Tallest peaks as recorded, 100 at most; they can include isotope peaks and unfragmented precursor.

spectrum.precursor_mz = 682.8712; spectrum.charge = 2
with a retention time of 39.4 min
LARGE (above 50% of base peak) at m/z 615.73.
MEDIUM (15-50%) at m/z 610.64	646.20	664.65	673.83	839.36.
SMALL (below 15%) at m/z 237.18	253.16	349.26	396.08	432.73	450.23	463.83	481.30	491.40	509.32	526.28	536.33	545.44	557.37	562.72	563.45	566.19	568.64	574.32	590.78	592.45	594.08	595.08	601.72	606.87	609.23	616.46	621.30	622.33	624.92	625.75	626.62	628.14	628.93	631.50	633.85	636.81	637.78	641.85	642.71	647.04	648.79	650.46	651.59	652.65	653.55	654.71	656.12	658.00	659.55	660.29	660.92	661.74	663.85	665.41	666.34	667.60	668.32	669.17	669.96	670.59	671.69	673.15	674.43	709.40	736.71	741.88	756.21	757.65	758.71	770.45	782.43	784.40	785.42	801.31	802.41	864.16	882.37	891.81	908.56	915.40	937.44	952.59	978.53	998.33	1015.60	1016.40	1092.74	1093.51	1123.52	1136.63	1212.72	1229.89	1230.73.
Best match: K[Label:13C(6)]HDNWDLTPVK[Label:13C(6)]
Conf.: 99%
Chemical formula: C49[13C]12H93N17O18; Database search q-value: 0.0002; Species: Mus musculus; Order not fixed by the main ion series: N4-D6, P9-K11
Marked peaks:
349.26,y3
450.23,y4
563.45,y5
978.53,y8
1093.51,y9
1230.73,y10
615.73,y10(2+)
802.41,b6
1016.40,b8
545.44,y5-18
784.40,b6-18
606.87,b10(2+) or y10-18(2+)
673.83,precursor-18(2+)

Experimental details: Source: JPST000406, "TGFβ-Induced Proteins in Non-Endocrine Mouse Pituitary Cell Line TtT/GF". The sample under study is from Mus musculus. The study asks which proteins are induced by TGFβ in the mouse pituitary cell line TtT/GF, which has folliculostellate and pericyte-like properties. SILAC was used: vehicle-treated cells in light medium were mixed with heavy-labelled cells treated with TGFβ or with the TGFβ receptor I inhibitor SB431542, in three experiments, with fractionated samples measured twice. Sample details: strain: TtT/GF; material: cultured cells; silac mix: vehicle (light) and TGFβ (heavy); fraction: fraction 14. The protein sample was treated with trypsin for digestion. Data were collected on LTQ Orbitrap. MS2 resolution: low (0.5 m/z tolerance).